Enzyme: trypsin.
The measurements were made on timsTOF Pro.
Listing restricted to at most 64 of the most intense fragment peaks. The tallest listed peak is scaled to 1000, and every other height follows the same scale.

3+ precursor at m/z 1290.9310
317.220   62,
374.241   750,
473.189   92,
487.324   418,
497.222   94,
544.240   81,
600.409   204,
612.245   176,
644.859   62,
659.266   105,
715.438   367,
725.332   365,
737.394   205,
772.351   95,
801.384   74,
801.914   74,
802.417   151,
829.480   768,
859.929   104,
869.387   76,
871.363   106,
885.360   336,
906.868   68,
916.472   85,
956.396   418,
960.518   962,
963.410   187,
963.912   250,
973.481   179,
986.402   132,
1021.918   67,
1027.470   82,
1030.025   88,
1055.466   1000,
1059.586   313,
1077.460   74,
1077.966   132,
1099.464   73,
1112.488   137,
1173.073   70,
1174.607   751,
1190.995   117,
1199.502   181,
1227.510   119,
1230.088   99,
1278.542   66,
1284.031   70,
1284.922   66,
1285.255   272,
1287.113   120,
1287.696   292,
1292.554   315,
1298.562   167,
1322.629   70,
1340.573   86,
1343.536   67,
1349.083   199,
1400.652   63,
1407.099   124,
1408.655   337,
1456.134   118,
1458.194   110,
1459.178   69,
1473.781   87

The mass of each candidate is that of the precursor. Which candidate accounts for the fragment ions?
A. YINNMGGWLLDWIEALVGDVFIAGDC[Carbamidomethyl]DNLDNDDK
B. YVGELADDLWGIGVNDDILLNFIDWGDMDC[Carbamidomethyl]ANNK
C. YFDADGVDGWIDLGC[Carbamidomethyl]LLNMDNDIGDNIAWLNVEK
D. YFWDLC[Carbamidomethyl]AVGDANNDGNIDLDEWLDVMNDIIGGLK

Best fit: D

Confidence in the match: very high
Peaks accounted for: 317.220 = y3, 374.241 = y4, 473.189 = internal DLDE, 487.324 = y5, 497.222 = b3, 544.240 = internal LDEW, 600.409 = y6, 612.245 = b4, 715.438 = y7, 725.332 = b5, 737.394 = y13++, 801.914 = y14++, 829.480 = y8, 885.360 = b6, 956.396 = b7, 960.518 = y9, 973.481 = y17++, 1027.470 = a8, 1030.025 = y18++, 1055.466 = b8, 1059.586 = y10, 1112.488 = b9, 1173.073 = y21++, 1174.607 = y11, 1227.510 = b10, 1230.088 = y22++, 1284.922 = p-H2O+++, 1285.255 = p-NH3+++, 1287.113 = y23++, 1287.696 = y12, 1298.562 = b11, 1322.629 = y24++, 1408.655 = y26++, 1458.194 = y27++, 1473.781 = y13